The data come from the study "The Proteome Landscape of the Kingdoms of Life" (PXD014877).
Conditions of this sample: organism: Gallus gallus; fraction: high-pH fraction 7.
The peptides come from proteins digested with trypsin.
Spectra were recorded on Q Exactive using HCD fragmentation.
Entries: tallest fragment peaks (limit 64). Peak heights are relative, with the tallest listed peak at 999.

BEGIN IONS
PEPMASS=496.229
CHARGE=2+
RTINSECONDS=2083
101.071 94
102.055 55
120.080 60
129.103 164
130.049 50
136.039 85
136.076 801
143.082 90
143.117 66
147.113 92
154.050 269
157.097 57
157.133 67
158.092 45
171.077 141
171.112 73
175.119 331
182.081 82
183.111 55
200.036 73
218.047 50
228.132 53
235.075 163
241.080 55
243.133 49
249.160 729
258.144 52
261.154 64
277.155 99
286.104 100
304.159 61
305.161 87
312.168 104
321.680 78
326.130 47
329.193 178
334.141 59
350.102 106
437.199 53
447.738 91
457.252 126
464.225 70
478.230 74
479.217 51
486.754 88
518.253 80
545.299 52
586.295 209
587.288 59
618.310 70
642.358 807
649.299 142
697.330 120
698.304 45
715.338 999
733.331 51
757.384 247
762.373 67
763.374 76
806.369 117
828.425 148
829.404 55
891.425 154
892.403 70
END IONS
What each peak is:
175.119 → y1 +R
304.159 → y2 +E
642.358 → y5 +PQL
321.680 → y5++
757.384 → y6 +D
235.075 → b2 +SM[+15.9949]
350.102 → b3 +D
158.092 → y1-NH3
171.077 → b2-CH4SO
286.104 → b3-CH4SO
101.071 → imm Q
102.055 → imm E
Plausible peptides: {"SM[+15.9949]DPQLER": "very strong, 99%"}
Modifications: oxidation on M2 | Formula: C39H66N12O16S | Calculated mass: 990.4440 Da | Cleavages seen: 4 of 7 | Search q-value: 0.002 | Neutral mass: 990.443 Da | Peptide ends: one end was not made by the enzyme | Order not fixed by the main ion series: S1-M2, P4-L6